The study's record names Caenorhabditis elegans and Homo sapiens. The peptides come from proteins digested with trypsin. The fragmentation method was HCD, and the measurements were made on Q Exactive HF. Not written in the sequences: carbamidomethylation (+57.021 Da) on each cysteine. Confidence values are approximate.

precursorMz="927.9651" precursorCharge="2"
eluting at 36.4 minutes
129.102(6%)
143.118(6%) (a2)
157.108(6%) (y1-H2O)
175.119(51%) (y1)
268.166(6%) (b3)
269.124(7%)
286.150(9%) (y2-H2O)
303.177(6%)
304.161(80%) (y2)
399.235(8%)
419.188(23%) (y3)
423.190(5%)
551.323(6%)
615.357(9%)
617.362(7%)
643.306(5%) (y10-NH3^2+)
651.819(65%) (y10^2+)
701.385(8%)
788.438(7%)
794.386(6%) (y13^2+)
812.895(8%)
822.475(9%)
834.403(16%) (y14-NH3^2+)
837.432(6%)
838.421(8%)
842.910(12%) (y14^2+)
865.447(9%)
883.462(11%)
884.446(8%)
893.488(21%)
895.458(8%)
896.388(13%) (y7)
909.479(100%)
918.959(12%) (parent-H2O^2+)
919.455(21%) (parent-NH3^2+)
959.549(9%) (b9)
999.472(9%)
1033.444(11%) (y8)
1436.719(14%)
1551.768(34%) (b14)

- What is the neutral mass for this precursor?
  Taking the proton mass 1.00728 off the m/z and then multiplying by 2 gives 1853.916 Da.

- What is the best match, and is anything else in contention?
  AVPVADLRHPQHDDER - 99%